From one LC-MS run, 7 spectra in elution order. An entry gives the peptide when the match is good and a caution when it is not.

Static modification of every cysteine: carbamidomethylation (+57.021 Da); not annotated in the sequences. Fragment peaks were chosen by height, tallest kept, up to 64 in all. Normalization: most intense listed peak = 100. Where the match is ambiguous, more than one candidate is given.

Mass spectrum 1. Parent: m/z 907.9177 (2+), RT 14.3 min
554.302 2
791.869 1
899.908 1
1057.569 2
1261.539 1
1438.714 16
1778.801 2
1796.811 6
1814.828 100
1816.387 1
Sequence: MTGSPGPGGFGNSNPPANR
P(correct): 60%
Competing matches: none of these [40%]
Observed mass: 1813.821 Da
Peak annotations: 554.30 y5, 791.87 y17²⁺, 1261.54 b14, 1814.83 precursor

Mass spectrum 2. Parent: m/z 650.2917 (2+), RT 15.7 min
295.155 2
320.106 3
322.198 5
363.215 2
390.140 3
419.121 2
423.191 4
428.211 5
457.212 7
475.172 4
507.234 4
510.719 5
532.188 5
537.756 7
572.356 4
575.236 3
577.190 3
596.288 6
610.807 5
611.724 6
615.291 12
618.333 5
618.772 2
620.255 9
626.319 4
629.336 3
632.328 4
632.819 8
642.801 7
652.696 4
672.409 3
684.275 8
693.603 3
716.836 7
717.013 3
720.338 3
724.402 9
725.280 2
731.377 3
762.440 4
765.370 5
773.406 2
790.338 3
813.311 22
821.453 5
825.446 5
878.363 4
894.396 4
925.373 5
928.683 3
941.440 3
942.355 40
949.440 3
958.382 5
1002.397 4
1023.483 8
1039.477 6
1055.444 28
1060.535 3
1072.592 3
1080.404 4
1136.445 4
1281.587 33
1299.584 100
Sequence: MLIEQ[+0.9840]CTEM[+15.9949]K
P(correct): 99%
Formula: C52H90N12O20S3
Theoretical neutral mass: 1298.5556 Da
Matched intensity: 21%
Backbone bonds with an ion: 5 of 9
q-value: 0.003
Observed mass: 1298.569 Da
Peak annotations: 419.12 int EQ[+0.9840]C, 423.19 y3, 684.28 y5, 813.31 y6, 942.36 y7, 1055.44 y8

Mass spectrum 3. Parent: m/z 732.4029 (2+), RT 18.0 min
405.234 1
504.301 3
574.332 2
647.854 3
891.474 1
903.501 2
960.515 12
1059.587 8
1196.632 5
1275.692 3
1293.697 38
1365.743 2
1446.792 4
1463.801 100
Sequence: VAPHVGTIDSALQR
P(correct): 90%
Formula: C63H106N20O20
Theoretical neutral mass: 1462.7892 Da
Matched intensity: 94%
Backbone bonds with an ion: 6 of 13
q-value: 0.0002
Protein match: Receptor expression-enhancing protein 5 (AM587_10016538, W2M6A0)
Residues: 142-155
Observed mass: 1462.791 Da
Peak annotations: 504.30 b5, 574.33 y5, 903.50 y8, 960.52 y9, 1059.59 y10, 1196.63 y11, 1275.69 y12-H2O, 1293.70 y12, 1463.80 precursor

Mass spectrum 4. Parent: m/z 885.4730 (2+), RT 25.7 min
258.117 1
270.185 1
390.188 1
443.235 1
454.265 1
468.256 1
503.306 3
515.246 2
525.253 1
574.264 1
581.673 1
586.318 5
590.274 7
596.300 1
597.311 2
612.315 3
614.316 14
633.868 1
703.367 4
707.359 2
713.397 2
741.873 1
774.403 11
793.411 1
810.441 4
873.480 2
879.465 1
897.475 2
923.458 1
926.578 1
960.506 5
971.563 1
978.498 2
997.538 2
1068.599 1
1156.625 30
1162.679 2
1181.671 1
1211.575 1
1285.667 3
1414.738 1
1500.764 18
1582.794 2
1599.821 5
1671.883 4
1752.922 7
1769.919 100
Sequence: VAVSQQ[+0.9840]PVSVAIEADQK
P(correct): 90%
Competing matches: VAVSQ[+0.9840]QPVSVAIEADQK [10%]
Formula: C76H128N20O28
Theoretical neutral mass: 1768.9207 Da
Matched intensity: 45%
Backbone bonds with an ion: 10 of 16
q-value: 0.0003
Observed mass: 1768.931 Da
Peak annotations (top candidate): 270.19 b3, 443.24 y4-H2O, 454.27 int PVSVA, 468.26 b5-NH3, 590.27 y5, 596.30 b6-H2O, 614.32 b6, 703.37 y6, 707.36 y13²⁺, 741.87 y14-H2O²⁺, 774.40 y7, 793.41 b8-NH3, 810.44 b8, 873.48 y8, 879.47 b9-H2O, 897.48 b9, 960.51 y9, 1156.63 y11, 1285.67 y12, 1500.76 y14, 1582.79 y15-NH3, 1599.82 y15

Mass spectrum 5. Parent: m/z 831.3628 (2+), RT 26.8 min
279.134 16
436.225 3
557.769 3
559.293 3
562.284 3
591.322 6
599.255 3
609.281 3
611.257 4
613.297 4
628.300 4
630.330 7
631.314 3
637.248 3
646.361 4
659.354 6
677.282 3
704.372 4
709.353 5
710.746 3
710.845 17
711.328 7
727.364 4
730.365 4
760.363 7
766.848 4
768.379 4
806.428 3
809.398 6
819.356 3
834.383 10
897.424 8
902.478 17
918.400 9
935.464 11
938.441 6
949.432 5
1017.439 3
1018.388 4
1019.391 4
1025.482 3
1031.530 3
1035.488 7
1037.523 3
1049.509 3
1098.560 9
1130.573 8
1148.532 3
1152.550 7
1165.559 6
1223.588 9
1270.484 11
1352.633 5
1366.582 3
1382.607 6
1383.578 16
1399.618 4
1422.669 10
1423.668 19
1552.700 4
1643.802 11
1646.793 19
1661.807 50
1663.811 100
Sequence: DDYAATQQ[+0.9840]DMLYAR
P(correct): 35%
Competing matches: none of these [65%]
Observed mass: 1660.711 Da
Peak annotations: 637.25 b6, 768.38 y6, 897.42 y7, 1025.48 y8

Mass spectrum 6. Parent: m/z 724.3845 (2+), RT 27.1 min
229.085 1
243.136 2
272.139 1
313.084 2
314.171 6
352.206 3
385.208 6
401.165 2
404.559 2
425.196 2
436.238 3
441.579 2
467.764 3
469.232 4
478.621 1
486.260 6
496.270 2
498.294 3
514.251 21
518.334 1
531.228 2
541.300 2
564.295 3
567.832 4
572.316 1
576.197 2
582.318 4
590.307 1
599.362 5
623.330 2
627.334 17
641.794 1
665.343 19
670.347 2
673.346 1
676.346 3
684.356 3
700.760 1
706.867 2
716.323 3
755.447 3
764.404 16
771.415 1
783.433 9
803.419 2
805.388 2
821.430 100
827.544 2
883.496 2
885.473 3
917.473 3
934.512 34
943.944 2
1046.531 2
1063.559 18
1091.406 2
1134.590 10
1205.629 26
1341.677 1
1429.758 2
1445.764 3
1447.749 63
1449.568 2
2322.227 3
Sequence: LEAAEIGVTQFNR
P(correct): 99%
Formula: C63H102N18O21
Theoretical neutral mass: 1446.7467 Da
Matched intensity: 81%
Backbone bonds with an ion: 9 of 12
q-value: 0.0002
Protein match: Cytochrome c oxidase subunit 5B (AM587_10000593, W2K8H5)
Residues: 43-55
Observed mass: 1446.754 Da
Peak annotations: 243.14 b2, 272.14 y2-NH3, 314.17 b3, 385.21 b4, 401.17 int EAAE, 436.24 y3, 467.76 y8²⁺, 486.26 a5, 514.25 b5, 564.30 y4, 627.33 b6, 665.34 y5, 684.36 b7, 764.40 y6, 783.43 b8, 803.42 y7-H2O, 821.43 y7, 917.47 y8-NH3, 934.51 y8, 1046.53 y9-NH3, 1063.56 y9, 1134.59 y10, 1205.63 y11, 1447.75 precursor

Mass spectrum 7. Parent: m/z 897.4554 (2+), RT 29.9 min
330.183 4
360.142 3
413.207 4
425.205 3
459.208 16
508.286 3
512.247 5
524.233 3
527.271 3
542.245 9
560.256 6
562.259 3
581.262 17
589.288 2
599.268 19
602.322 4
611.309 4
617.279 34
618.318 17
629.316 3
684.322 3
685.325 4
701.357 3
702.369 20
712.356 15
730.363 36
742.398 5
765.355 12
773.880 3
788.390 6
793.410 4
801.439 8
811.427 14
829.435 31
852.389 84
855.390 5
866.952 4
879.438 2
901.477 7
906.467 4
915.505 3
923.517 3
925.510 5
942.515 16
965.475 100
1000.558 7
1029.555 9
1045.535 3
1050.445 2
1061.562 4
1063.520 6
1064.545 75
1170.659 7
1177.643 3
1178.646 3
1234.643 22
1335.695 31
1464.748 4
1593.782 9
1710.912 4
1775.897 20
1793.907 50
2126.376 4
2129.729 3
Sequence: SLQ[+0.9840]ETGIVLSM[+15.9949]SDGIAR
P(correct): 99%
Formula: C74H128N20O29S
Theoretical neutral mass: 1792.8877 Da
Matched intensity: 80%
Backbone bonds with an ion: 10 of 16
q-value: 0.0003
Protein match: ATP synthase subunit alpha (atp1, A0A222AK68)
Residues: 21-37
Observed mass: 1792.896 Da
Peak annotations: 360.14 int Q[+0.9840]ET, 459.21 b4, 542.25 b5-H2O, 560.26 b5, 589.29 a6, 599.27 b6-H2O, 617.28 b6, 618.32 y6, 701.36 y7-CH4SO, 702.37 a7, 712.36 b7-H2O, 730.36 b7, 765.36 y7, 788.39 y15-H2O²⁺, 801.44 a8, 811.43 b8-H2O, 829.44 b8, 852.39 y8, 901.48 y9-CH4SO, 942.52 b9, 965.48 y9, 1029.56 b10, 1064.55 y10, 1177.64 y11, 1178.65 y11 iso1, 1234.64 y12, 1335.70 y13, 1464.75 y14, 1593.78 y15, 1793.91 precursor

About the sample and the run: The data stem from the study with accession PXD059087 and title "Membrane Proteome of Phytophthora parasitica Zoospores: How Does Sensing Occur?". Sample from Phytophthora nicotianae. Conditions of this sample: material: zoospore flagella membrane fraction; time: zoospore stage; medium: V8 liquid medium, then 2% water agar for 7 days, zoospores released in water; extract: membrane-enriched (Mem-PER), SDS-PAGE gel band in-gel tryptic digest. The proteins underwent trypsin digestion. Instrument = timsTOF Pro.